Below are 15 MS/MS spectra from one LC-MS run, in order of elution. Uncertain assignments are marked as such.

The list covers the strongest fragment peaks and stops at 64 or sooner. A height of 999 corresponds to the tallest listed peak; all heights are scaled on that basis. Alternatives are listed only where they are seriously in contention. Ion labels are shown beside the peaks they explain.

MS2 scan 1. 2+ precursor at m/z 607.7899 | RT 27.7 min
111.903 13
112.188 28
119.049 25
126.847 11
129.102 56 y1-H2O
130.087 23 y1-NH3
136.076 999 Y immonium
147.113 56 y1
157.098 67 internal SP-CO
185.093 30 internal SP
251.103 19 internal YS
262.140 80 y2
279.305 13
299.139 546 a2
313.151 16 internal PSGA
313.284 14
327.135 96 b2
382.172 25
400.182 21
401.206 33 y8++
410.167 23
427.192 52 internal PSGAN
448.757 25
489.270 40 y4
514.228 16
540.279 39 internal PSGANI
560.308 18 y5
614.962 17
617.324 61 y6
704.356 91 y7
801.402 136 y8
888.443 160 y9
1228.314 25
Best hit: YYSPSGANIDK
Match confidence: high, 99%

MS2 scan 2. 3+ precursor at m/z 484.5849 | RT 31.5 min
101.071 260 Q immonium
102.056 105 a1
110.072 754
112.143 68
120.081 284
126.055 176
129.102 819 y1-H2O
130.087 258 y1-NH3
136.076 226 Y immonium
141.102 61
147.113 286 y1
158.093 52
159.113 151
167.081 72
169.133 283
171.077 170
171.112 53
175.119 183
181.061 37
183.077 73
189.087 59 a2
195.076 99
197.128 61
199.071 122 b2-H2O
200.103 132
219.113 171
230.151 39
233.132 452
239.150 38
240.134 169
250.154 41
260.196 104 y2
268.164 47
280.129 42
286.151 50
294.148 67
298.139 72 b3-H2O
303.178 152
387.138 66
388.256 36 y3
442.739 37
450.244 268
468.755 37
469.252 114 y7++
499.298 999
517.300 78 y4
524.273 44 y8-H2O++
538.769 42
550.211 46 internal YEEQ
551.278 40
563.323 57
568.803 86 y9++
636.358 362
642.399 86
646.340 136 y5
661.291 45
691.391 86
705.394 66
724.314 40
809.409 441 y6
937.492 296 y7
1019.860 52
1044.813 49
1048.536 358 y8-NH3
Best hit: ESVAQKYEEQIK
Match confidence: high, 99%

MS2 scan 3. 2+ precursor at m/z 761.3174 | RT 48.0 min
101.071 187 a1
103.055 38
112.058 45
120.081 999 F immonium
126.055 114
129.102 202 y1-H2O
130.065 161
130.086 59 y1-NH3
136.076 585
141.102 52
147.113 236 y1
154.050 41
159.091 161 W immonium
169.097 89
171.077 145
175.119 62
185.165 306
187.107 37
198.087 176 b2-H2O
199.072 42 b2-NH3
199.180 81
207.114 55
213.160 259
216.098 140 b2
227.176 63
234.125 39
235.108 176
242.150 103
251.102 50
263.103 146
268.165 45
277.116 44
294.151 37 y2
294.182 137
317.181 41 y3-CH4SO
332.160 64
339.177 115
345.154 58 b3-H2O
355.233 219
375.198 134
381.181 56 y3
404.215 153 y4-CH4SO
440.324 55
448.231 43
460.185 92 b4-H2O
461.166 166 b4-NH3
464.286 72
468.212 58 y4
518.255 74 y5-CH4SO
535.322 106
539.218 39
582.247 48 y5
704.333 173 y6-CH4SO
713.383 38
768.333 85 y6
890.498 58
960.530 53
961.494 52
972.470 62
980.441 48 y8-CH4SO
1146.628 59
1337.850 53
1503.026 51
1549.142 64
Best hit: QSFDFEWNSSM[+15.9949]K
Match confidence: high, 99%

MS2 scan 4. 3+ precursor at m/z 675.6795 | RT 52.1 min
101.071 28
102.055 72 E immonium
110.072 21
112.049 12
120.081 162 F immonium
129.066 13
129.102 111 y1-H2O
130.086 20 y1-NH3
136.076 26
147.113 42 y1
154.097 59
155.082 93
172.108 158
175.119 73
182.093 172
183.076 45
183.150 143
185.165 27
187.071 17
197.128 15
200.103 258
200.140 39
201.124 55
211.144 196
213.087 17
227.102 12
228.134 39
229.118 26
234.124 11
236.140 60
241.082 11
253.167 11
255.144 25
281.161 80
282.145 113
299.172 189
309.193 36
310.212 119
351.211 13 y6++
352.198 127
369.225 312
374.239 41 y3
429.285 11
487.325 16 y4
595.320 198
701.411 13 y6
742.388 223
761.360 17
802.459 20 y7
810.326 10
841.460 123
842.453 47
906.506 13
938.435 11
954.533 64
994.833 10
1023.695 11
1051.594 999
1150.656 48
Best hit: LKNFFEGEEETDVINIK
Match confidence: fairly high, 90%
Probably co-isolated: QAVPLVFPEPPR [z=2] - y1 (175.119); b2 (200.103); b3 (299.172); y3 (369.225); y5 (595.320); y6 (742.388); y8 (954.533); y9 (1051.594); y10 (1150.656)

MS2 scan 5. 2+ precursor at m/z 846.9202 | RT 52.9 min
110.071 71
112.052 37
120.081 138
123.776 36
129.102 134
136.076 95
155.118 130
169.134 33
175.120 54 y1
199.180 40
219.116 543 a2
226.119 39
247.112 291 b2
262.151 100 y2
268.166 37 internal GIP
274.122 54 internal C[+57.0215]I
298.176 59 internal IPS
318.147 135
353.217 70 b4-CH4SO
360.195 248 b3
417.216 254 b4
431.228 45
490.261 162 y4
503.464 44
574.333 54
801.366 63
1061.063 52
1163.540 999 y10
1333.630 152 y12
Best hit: M[+15.9949]VIGIPSC[+57.0215]ITDVESR
Match confidence: high, 99%

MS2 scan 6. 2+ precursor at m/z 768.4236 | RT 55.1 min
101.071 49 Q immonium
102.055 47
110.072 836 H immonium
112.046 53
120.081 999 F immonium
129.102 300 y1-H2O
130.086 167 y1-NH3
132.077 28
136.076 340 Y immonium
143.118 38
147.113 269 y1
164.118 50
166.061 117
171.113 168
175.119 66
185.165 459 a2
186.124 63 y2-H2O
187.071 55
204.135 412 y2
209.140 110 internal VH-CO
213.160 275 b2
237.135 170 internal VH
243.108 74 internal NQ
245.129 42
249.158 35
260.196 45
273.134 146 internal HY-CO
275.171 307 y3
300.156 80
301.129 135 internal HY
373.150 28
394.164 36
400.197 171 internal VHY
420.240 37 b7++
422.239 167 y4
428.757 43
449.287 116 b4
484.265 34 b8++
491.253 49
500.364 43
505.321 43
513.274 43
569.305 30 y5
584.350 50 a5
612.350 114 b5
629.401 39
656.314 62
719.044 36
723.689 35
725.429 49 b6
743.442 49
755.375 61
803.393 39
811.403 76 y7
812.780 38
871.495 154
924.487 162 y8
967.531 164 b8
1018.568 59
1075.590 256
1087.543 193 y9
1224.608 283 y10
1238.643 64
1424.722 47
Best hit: VIVHYLNQFFAGK
Match confidence: high, 99%

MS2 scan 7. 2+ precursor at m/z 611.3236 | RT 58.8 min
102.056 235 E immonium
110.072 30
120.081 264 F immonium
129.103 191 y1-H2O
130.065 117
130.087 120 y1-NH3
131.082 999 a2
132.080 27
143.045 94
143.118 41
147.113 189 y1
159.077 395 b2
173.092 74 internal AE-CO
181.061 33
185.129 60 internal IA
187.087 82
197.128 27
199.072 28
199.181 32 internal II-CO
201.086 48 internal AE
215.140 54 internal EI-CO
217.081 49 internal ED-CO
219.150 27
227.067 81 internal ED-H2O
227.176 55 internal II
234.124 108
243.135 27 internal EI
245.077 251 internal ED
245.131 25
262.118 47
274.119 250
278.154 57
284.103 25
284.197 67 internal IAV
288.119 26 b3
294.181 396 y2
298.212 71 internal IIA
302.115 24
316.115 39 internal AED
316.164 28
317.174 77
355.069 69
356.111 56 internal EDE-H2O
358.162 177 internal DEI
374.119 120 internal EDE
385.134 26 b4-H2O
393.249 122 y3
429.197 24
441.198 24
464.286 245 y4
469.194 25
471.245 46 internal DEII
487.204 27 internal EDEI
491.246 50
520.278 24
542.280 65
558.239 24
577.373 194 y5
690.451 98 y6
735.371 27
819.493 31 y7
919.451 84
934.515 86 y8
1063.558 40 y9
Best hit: SAEDEIIAVFK
Match confidence: high, 99%

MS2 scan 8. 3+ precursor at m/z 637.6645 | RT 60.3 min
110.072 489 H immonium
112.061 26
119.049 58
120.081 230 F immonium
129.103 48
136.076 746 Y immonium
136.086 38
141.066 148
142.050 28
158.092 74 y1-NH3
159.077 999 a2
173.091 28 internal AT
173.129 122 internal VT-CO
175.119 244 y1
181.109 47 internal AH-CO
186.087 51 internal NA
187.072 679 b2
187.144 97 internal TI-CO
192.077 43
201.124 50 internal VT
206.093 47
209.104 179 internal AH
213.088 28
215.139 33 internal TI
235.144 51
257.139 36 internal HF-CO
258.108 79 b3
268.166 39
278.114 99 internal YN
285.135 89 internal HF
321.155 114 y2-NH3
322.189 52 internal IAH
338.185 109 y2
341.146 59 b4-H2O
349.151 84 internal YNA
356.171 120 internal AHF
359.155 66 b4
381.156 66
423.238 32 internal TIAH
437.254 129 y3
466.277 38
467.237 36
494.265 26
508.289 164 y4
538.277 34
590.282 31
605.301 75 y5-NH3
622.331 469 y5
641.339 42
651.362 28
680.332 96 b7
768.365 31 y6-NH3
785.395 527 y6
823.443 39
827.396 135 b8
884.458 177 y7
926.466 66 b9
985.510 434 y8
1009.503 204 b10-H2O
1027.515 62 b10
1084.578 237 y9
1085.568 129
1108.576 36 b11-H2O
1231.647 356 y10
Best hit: DAATIAHFVTVYNAVYR
Match confidence: high, 99%

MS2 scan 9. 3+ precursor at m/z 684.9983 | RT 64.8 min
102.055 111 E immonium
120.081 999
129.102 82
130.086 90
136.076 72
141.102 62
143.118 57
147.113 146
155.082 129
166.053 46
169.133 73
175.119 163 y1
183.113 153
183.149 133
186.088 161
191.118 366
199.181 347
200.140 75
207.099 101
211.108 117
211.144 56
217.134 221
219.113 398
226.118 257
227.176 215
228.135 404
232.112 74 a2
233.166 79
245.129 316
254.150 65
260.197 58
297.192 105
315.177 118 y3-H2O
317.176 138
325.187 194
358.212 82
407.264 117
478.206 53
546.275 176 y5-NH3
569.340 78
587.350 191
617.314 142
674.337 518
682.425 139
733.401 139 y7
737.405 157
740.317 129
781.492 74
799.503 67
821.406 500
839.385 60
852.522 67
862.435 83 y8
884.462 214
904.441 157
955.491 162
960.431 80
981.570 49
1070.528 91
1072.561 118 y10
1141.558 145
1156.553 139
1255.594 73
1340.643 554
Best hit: C[+57.0215]VDTSM[+15.9949]GLTPLEGLVMGTR
Match confidence: low, 60%

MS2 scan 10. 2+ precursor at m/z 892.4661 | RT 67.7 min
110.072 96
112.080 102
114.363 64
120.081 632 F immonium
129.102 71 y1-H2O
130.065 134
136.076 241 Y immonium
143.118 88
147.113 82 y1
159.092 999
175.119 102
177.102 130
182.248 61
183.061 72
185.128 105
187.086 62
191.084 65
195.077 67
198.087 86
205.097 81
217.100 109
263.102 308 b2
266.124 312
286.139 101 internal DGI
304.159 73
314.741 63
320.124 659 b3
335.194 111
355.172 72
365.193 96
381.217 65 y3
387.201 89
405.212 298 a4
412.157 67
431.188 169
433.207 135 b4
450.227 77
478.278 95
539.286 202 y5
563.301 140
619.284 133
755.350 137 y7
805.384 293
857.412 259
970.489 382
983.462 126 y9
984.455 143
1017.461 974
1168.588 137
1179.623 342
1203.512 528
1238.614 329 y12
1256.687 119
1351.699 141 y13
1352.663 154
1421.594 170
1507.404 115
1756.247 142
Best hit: FDGIIAALDISEGTYAK
Match confidence: fairly high, 90%
Probably co-isolated: GAHVLYTDIWVSMGEPDSVWEER [z=3] - y1 (175.119); b3 (266.124); y2 (304.159); b4 (365.193); b5 (478.278); y4 (619.284); y6 (805.384); b8 (857.412); y8 (1017.461); y12 (1421.594)

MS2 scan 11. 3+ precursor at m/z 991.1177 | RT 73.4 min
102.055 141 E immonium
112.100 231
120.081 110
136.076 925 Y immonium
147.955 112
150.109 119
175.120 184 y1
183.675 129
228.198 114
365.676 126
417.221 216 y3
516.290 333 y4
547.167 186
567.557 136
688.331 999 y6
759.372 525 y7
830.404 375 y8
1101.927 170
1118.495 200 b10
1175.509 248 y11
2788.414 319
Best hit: LEGINM[+15.9949]SEVEYIIEC[+57.0215]SEEAAGDVNQR
Match confidence: fairly high, 90%

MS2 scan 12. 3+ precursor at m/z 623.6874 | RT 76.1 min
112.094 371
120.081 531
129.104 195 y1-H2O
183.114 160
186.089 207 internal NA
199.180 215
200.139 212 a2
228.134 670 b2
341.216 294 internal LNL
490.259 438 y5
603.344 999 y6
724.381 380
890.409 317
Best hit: LNADLNTALNLILNASAK
Match confidence: low, 60%

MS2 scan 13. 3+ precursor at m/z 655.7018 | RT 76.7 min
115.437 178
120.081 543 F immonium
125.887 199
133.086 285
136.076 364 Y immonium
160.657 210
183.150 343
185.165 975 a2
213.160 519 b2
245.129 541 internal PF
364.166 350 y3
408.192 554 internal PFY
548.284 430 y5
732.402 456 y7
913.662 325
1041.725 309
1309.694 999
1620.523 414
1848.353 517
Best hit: IVAPFYILTNTALAIGC[+57.0215]K
Match confidence: low, 60%

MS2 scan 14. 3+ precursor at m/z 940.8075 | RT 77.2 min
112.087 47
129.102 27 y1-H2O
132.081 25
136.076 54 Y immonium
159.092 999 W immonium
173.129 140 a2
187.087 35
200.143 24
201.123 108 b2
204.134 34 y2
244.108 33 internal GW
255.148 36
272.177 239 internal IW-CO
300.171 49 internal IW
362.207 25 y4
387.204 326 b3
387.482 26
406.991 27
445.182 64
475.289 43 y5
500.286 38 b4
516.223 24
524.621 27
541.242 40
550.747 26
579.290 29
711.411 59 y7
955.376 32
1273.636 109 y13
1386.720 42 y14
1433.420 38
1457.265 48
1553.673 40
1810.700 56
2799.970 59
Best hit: SIWILGGDGWAYDIGYGGLDHVLASGK
Match confidence: fairly high, 90%

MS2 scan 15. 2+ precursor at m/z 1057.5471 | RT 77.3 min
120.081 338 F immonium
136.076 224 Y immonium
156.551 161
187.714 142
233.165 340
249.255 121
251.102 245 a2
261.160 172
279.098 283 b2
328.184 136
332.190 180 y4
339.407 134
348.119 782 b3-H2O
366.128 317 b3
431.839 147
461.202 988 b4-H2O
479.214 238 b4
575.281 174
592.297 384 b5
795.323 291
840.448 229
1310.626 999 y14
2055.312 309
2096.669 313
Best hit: DYSILVIPGGFSYADALGAGK
Match confidence: fairly high, 90%

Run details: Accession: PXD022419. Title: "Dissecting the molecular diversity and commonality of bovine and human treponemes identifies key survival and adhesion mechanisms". Sample details: organism: Treponema pedis; material: cell pellet. Protein digestion was performed with trypsin. Mass spectrometer: Q Exactive.